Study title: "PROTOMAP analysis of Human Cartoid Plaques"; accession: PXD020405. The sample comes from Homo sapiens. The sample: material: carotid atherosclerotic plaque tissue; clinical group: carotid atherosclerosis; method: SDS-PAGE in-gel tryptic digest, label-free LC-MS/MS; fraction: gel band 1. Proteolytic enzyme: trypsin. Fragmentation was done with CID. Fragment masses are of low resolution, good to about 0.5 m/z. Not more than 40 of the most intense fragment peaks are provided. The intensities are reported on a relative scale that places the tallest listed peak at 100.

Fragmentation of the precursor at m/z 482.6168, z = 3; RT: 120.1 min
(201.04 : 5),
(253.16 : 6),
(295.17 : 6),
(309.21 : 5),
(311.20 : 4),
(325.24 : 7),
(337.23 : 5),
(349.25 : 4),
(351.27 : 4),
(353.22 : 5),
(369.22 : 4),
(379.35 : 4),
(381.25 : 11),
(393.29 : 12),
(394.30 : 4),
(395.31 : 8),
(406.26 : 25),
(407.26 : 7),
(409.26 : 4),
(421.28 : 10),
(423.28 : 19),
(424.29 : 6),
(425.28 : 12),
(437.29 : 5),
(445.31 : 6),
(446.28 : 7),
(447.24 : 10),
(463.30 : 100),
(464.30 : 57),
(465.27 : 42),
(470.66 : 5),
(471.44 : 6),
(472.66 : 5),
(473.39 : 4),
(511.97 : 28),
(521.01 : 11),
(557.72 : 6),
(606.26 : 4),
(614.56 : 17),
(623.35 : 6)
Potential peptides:
  SLIGLSGVLTVGSSR | probable
PTMs: none | Mass error: +2.5 ppm | Matched intensity: 22% | Bond coverage: 4 of 14 | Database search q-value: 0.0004 | From protein: Stabilin-1 (STAB1, Q9NY15) | Species: Homo sapiens | Observed mass: 1444.829 Da | Order not shown by the fragments: S1-L2, I3-L9, T10-V11, S13-R15
Peak assignments:
(201.04 : 5) (b2),
(253.16 : 6) (none),
(295.17 : 6) (none),
(309.21 : 5) (none),
(311.20 : 4) (none),
(325.24 : 7) (none),
(337.23 : 5) (none),
(349.25 : 4) (y3),
(351.27 : 4) (none),
(353.22 : 5) (b4-H2O),
(369.22 : 4) (none),
(379.35 : 4) (none),
(381.25 : 11) (none),
(393.29 : 12) (none),
(394.30 : 4) (none),
(395.31 : 8) (none),
(406.26 : 25) (y4),
(407.26 : 7) (y4 iso1),
(409.26 : 4) (none),
(421.28 : 10) (none),
(423.28 : 19) (none),
(424.29 : 6) (none),
(425.28 : 12) (none),
(437.29 : 5) (none),
(445.31 : 6) (none),
(446.28 : 7) (none),
(447.24 : 10) (none),
(463.30 : 100) (none),
(464.30 : 57) (none),
(465.27 : 42) (none),
(470.66 : 5) (none),
(471.44 : 6) (none),
(472.66 : 5) (none),
(473.39 : 4) (none),
(511.97 : 28) (b11-H2O 2+),
(521.01 : 11) (b11 2+),
(557.72 : 6) (none),
(606.26 : 4) (y6),
(614.56 : 17) (y13-H2O 2+),
(623.35 : 6) (y13 2+)